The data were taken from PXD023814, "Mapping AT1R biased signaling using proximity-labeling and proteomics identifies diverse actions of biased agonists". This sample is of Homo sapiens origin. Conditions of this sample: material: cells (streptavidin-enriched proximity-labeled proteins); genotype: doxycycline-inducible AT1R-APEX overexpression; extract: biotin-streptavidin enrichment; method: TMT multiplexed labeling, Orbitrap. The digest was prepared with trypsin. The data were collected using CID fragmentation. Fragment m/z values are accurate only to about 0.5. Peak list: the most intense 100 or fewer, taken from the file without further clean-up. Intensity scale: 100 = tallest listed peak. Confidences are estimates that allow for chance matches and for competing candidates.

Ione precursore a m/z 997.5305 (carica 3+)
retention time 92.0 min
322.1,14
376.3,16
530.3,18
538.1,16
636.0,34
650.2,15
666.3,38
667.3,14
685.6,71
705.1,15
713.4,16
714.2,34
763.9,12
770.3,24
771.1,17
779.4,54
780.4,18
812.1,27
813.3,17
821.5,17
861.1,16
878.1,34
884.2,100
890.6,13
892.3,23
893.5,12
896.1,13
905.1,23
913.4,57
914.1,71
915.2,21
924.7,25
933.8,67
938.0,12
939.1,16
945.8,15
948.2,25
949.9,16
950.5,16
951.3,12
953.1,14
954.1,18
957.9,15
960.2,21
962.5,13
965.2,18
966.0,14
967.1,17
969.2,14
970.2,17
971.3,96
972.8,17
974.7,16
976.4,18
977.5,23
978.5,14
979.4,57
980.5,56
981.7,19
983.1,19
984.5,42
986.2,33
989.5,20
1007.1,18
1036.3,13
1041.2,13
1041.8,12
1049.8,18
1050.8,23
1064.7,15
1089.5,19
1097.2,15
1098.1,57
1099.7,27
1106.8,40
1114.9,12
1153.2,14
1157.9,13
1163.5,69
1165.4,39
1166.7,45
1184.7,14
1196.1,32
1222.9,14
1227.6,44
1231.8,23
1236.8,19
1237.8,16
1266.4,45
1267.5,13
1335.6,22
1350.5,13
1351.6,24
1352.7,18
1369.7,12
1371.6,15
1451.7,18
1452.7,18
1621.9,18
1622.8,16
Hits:
- (+229.16)-GLHLYGTQGNVGLTNAWSIIQTDFR	confident
Modifications: a TMT 6/10/11-plex tag on the N-terminus | Elemental formula: C132[13C]4H209N36[15N]O39 | Calculated monoisotopic mass: 2989.5613 Da | Mass error: +2.8 ppm | Bonds covered: 17 of 24 | Taxon: Homo sapiens | Stretches of unproven order: G1-L4, G6-T7, G9-N10, T22-D23, F24-R25
Labelled peaks: 322.1 = y_2 +FR; 538.1 = y_4 +TD; 666.3 = y_5 +Q; 779.4 = y_6 +I; 892.3 = y_7 +I; 979.4 = y_8 +S; 1165.4 = y_9 +W; 1236.8 = y_10 +A; 1350.5 = y_11 +N; 1451.7 = y_12 +T; 1621.9 = y_14 +GL; 861.1 = y_15^2 +V; 1089.5 = y_20^2; 650.2 = b_4; 971.3 = b_7 +YGT; 1099.7 = b_8 +Q; 636.0 = b_10^2 +GN; 1369.7 = b_11 +V; 685.6 = b_11^2; 714.2 = b_12^2 +G; 770.3 = b_13^2 +L; 878.1 = b_15^2 +TN; 913.4 = b_16^2 +A; 1106.8 = b_19^2 +WSI; 1163.5 = b_20^2 +I; 1335.6 = b_23^2 +QTD; 1351.6 = b_11-H2O; 1227.6 = y_22^2 or b_21^2; 667.3 = y_5 isotope; 780.4 = y_6 isotope; 893.5 = y_7 isotope; 1237.8 = y_10 isotope; 1452.7 = y_12 isotope; 1622.8 = y_14 isotope